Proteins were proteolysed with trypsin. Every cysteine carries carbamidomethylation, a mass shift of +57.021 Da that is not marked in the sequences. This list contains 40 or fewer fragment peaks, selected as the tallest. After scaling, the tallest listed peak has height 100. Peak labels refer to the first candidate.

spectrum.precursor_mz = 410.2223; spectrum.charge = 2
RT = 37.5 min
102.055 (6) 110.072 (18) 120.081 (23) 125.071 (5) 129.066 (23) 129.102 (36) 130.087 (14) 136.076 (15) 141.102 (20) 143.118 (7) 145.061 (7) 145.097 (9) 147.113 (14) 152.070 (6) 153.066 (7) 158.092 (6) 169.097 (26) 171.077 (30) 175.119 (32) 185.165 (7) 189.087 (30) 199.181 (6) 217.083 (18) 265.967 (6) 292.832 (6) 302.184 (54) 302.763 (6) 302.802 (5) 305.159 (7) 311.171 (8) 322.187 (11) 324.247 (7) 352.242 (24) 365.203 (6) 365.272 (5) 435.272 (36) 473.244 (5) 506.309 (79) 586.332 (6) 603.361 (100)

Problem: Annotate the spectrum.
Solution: 175.119 is y_1, 322.187 is y_2, 435.272 is y_3, 506.309 is y_4, 603.361 is y_5, 302.184 is y_5^2, 217.083 is b_2, 158.092 is y_1-NH3, 305.159 is y_2-NH3, 586.332 is y_5-NH3, 189.087 is a_2, 141.102 is int(PA-CO), 169.097 is int(PA), 120.081 is imm F

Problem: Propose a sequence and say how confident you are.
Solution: TDPAIFR, firm

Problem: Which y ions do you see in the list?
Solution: y1, y2, y3, y4 and y5.